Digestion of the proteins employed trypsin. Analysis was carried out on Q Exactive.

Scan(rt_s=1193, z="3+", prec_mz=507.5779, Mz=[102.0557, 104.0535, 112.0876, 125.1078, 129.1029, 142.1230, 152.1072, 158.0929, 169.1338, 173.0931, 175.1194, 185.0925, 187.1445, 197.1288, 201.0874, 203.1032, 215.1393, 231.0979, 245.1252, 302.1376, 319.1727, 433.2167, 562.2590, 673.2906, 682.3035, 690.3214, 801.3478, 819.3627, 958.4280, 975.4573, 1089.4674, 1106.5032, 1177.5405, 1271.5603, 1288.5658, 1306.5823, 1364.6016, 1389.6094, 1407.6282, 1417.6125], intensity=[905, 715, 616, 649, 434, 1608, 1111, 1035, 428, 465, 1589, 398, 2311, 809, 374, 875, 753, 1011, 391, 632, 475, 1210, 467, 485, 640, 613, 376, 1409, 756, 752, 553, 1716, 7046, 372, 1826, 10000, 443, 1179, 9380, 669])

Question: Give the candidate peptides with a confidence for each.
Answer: LTEAMREQENGSR 99%

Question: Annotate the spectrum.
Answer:
175.12,y1
319.17,y3
433.22,y4
562.26,y5
690.32,y6
819.36,y7
975.46,y8
1106.50,y9
1177.54,y10
1306.58,y11
1407.63,y12
215.14,b2
158.09,y1-NH3
245.13,y2-NH3
673.29,y6-NH3
801.35,y7-H2O
958.43,y8-NH3
1089.47,y9-NH3
1288.57,y11-H2O
1389.61,y12-H2O
197.13,b2-H2O
187.14,a2
173.09,internal-EA-CO
201.09,internal-EA
203.10,internal-TE-CO
231.10,internal-TE
302.14,internal-TEA
102.06,imm(E)
104.05,imm(M)
112.09,imm(R-NH3)